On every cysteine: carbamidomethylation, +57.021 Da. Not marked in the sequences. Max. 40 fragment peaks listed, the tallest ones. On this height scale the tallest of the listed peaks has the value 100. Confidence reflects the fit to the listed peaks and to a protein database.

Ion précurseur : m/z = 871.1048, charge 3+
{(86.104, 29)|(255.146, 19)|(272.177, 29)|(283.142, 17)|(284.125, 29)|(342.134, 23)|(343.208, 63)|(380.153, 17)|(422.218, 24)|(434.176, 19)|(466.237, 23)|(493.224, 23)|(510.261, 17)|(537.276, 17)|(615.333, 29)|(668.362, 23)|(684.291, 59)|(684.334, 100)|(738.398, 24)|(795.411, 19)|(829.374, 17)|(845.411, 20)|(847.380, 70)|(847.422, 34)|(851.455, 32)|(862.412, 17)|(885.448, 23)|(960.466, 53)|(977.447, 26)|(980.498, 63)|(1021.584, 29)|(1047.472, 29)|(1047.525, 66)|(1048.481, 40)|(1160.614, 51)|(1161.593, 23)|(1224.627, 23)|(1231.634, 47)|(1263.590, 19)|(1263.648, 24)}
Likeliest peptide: EGGPGLQVLEVDSVALSLYPEDAPR
Confidence: good
Alternative assignments: none found
Elemental formula: C115H183N29O40; Calculated mass: 2610.3177 Da; Mass error: -9.6 ppm; Intensity explained: 50%; Bonds covered: 10 of 24; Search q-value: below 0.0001; From protein: Vertnin (VRTN, Q9H8Y1); Protein's organism: Homo sapiens; Neutral mass: 2610.293 Da; Residues the ladder does not order: E1-L9, V11-V14, P20-D22, P24-R25
Assignments: [(272.177, "y(2)"), (343.208, "y(3)"), (684.334, "y(6)"), (847.380, "y(7)"), (960.466, "y(8)"), (1047.525, "y(9)"), (1160.614, "y(10)"), (1231.634, "y(11)"), (851.455, "b(9)"), (980.498, "b(10)"), (255.146, "y(2)-NH3"), (829.374, "y(7)-H2O"), (380.153, "b(5)-H2O"), (284.125, "int. DAP")]

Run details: In terms of species, the sample is from Homo sapiens. Tryptic digest of 4 µg cell lysate injected directly onto a 2 m, 100 µm i.d. monolithic silica C18 capillary column; 8 h gradient at 500 nL/min; TripleTOF 5600. Sample conditions: strain: 201B7 induced pluripotent stem cell line (passage 32); material: cell lysate tryptic digest. Proteins were cut into peptides with trypsin. Data were collected on TripleTOF 5600.